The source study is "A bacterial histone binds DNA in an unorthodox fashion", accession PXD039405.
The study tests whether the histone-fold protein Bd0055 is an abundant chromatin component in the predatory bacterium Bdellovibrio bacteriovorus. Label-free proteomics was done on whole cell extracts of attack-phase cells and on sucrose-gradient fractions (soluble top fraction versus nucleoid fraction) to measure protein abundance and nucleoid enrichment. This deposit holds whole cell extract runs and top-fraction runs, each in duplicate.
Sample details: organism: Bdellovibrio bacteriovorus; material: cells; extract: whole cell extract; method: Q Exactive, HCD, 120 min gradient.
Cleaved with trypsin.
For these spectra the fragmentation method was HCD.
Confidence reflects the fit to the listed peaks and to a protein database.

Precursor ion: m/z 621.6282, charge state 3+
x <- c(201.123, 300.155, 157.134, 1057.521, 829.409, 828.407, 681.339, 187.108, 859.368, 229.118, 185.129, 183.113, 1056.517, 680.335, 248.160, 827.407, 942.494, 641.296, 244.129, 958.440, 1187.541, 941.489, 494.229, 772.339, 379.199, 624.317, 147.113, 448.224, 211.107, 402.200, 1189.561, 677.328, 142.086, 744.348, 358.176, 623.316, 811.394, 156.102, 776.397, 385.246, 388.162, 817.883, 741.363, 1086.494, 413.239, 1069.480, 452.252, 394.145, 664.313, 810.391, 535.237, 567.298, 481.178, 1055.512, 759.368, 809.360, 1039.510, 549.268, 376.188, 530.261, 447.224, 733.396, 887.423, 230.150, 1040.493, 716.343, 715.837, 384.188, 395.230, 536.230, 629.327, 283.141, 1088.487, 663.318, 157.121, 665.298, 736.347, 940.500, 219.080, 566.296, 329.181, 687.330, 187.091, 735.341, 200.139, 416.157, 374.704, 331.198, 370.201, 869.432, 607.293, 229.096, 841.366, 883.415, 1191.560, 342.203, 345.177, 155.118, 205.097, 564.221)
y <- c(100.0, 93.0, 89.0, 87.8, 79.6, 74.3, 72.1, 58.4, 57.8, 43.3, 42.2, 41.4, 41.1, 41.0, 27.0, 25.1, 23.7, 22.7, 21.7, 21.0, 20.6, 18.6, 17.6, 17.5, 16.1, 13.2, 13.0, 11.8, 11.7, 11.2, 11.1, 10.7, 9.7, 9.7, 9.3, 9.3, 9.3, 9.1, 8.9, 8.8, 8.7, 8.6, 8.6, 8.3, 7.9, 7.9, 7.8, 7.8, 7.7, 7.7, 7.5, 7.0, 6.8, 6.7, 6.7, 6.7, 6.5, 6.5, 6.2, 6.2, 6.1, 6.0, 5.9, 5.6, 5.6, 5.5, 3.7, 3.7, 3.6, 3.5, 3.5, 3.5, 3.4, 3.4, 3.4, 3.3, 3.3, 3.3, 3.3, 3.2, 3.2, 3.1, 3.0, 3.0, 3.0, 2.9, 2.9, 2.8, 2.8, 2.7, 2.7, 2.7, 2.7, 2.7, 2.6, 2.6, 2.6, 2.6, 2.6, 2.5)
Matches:
1) EVFGGK(+58.01)TQVSMFDMTK [0.75]
Neutral mass: 1861.863 Da
Ion assignments:
* 147.113 = y1
* 201.123 = a2
* 211.107 = b2-H2O
* 229.118 = b2
* 230.150 = y2-H2O
* 248.160 = y2
* 329.181 = int TQV
* 345.177 = int GK(+58.01)T
* 358.176 = b3-H2O
* 376.188 = b3
* 379.199 = y3
* 394.145 = int MFD
* 402.200 = int GGK(+58.01)T
* 481.178 = int SMFD
* 494.229 = y4
* 535.237 = y9-NH3²⁺
* 641.296 = y5
* 687.330 = y11²⁺
* 715.837 = y12²⁺
* 716.343 = y12²⁺ M+1
* 735.341 = y13-H2O²⁺
* 744.348 = y13²⁺
* 759.368 = b7-H2O
* 772.339 = y6
* 809.360 = y14-NH3²⁺
* 817.883 = y14²⁺
* 841.366 = y7-H2O
* 859.368 = y7
* 887.423 = b8-H2O
* 958.440 = y8
* 1069.480 = y9-NH3
* 1086.494 = y9
* 1187.541 = y10